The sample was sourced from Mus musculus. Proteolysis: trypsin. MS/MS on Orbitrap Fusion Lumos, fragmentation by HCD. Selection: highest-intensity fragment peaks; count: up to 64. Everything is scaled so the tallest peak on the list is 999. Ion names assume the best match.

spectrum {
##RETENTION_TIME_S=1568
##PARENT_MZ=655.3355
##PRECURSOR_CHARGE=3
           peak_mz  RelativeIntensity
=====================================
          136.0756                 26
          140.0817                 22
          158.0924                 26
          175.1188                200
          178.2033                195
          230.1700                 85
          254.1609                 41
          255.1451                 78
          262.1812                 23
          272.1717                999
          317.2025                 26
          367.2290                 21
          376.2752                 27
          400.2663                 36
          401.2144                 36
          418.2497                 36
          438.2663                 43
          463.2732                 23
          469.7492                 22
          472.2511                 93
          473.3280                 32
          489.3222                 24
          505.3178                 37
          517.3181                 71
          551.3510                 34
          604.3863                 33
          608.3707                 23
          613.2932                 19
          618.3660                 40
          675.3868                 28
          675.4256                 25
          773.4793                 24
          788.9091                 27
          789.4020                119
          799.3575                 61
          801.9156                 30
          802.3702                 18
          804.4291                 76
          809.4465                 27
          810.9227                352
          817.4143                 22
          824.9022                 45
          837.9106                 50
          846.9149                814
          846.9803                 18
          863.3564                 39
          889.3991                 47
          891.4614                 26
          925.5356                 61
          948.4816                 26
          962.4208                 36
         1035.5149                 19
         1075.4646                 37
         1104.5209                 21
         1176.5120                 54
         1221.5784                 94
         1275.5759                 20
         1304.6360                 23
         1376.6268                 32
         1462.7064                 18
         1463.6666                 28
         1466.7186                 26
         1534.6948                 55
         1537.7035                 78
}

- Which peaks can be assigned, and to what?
  175.12 is y1 +R, 272.17 is y2 +P, 317.20 is b1 +(+229.16)-S, 418.25 is b2 +T, 517.32 is b3 +V, 618.37 is b4 +T, 675.39 is b5 +G, 804.43 is b6 +E, 891.46 is b7 +S, 948.48 is b8 +G, 1035.51 is b9 +S, 1221.58 is b11 +AD, 789.40 is b14^2 +TVR, 846.91 is b15^2 +D, 158.09 is y1-NH3, 254.16 is y2-H2O, 255.15 is y2-NH3, 837.91 is b15-H2O^2, 489.32 is a3, 472.25 is int. DTVR, 230.17 is tag ion

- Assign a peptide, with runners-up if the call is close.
  (+229.16)-STVTGESGSADTVRDPR - confident

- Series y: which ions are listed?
  y1 and y2.

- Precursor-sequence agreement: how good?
  From the calculated m/z, 655.3343, an error of +1.9 ppm follows.

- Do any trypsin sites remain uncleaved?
  It contains 1, located after R14.